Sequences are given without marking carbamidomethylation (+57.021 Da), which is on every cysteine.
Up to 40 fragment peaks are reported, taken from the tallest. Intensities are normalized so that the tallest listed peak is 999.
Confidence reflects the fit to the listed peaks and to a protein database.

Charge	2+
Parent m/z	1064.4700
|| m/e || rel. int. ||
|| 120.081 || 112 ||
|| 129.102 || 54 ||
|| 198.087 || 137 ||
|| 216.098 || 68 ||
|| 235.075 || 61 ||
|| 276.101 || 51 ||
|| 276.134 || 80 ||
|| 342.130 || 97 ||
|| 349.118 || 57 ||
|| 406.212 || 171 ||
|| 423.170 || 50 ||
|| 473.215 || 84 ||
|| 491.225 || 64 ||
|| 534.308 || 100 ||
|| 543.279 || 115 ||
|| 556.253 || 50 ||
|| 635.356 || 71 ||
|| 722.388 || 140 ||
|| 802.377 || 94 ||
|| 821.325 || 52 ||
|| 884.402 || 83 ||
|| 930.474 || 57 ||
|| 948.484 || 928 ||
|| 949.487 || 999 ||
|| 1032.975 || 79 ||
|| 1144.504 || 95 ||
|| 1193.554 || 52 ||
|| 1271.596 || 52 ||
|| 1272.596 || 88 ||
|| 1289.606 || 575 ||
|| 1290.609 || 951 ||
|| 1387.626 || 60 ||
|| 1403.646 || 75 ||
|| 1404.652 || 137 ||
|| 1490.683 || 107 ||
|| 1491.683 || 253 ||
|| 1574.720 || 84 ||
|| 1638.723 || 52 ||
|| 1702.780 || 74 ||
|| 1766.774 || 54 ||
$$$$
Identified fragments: {"y3": 406.212, "y4": 534.308, "y5": 635.356, "y6": 722.388, "y8": 948.484, "y11": 1289.606, "y12": 1403.646, "y13": 1490.683, "b3": 216.098, "b6": 491.225, "y1-H2O": 129.102, "y8-H2O": 930.474, "y11-H2O": 1271.596, "b3-H2O": 198.087, "b6-H2O": 473.215, "b9-H2O": 821.325, "int. M(+15.99)S": 235.075, "int. GAM(+15.99)": 276.101, "int. AFG": 276.134, "int. PED": 342.130, "int. M(+15.99)SN": 349.118, "int. FGAM(+15.99)": 423.170, "int. PESTK": 543.279, "imm(F)": 120.081, "y8 13C": 949.487}
Best candidate: GSAFGAM(+15.99)SNPEDPESTKCVK (99%)
Modified residues: oxidation on M7
Elemental formula: C87H138N24O34S2
Theoretical neutral mass: 2126.9249 Da
Precursor error: +0.3 ppm
Intensity explained: 66%
Cleavages seen: 10 of 19
Measured neutral mass: 2126.925 Da

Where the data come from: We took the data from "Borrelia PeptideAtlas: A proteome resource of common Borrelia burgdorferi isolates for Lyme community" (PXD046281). Sample from Borreliella burgdorferi. Experimental condition: run type: fraction series; strain: B31-5A4; extract: total proteome, high pH reversed-phase fractionation; fraction: fraction 11.